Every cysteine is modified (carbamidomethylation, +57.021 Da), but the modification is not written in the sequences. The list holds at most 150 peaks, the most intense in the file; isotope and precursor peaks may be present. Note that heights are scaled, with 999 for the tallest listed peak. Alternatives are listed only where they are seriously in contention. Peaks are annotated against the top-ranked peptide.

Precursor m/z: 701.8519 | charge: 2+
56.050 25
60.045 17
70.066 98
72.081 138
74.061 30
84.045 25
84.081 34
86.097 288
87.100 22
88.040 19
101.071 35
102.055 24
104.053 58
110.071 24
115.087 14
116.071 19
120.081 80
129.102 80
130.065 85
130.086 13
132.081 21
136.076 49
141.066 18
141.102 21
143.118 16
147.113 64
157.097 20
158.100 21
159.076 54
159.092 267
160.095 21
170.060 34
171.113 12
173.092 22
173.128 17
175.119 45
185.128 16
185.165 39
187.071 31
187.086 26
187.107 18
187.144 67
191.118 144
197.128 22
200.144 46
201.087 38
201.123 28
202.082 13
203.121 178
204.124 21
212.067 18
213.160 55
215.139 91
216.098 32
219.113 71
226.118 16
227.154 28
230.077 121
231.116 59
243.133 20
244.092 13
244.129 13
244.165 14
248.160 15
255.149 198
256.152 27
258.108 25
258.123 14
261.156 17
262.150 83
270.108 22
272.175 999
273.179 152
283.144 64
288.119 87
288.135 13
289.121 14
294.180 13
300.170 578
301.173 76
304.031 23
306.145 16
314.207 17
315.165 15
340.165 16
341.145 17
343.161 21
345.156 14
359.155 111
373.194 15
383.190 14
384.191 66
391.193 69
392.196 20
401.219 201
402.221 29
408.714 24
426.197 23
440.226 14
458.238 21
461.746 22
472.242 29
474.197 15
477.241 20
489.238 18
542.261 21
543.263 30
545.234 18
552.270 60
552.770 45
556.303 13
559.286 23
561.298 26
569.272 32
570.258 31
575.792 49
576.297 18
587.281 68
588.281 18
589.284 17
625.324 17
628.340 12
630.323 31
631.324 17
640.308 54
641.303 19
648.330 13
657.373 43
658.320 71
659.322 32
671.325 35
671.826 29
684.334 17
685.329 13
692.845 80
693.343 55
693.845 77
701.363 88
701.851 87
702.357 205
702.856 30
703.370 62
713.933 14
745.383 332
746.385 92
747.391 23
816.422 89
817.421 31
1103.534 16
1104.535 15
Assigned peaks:
ion	m/z
y1	175.12
y2	262.15
y3	391.19
y5	561.30
y6	648.33
y7	745.38
y7++	373.19
y8	816.42
y8++	408.71
y11	1103.53
y11++	552.27
b2	300.17
b3	401.22
b4	458.24
b5	587.28
b6	658.32
y6-H2O	630.32
y11-H2O++	543.26
b4-H2O	440.23
b5-H2O	569.27
b6-H2O	640.31
a2	272.18
a5	559.29
precursor-H2O++	692.85
precursor++	701.85
TG-H2O internal	141.07
GI-CO internal	143.12
TG internal	159.08
GI internal	171.11
EA-CO internal	173.09
GE internal	187.07
LT-CO internal	187.14
LT-H2O internal	197.13
EA internal	201.09
LT internal	215.14
IE internal	243.13
GEA internal	258.11
TGE-H2O internal	270.11
TGE internal	288.12
TGEA internal	359.16
imm. S	60.05
imm. P	70.07
imm. T	74.06
imm. E-H2O	84.05
imm. L/I	86.10
imm. E	102.06
imm. W	159.09
imm. L/I isotope	87.10
imm. W isotope	160.10
a2 isotope	273.18
TGE internal isotope	289.12
b2 isotope	301.17
y3 isotope	392.20
b3 isotope	402.22
y11++ isotope	552.77
b5 isotope	588.28
y6-H2O isotope	631.32
b6 isotope	659.32
precursor-H2O++ isotope	693.34
precursor-H2O++ 2nd isotope	693.85
y7 isotope	746.39
y7 2nd isotope	747.39
y8 isotope	817.42
y11 isotope	1104.54
Peptide: WLTGEAPSGIESR
Chance of being right: 0.99
PTMs: none
Calculated mass: 1401.6888 Da
Intensity explained: 61%
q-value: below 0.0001
From protein: Peptide hydrolase (CNAG_00290, J9VIM6)
Position in protein: 253-265
Organism: Cryptococcus neoformans
Order not shown by the fragments: W1-L2, G9-I10

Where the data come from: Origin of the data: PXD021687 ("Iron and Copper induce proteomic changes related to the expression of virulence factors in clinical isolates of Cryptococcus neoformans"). This sample is of Cryptococcus neoformans VNI origin. Recorded for this sample: strain: clinical isolate 2807 (VNI); material: cytoplasmic protein extract of yeast cells; medium: minimal medium. Proteins were subjected to digestion with trypsin. Mass spectrometer used: Q Exactive HF.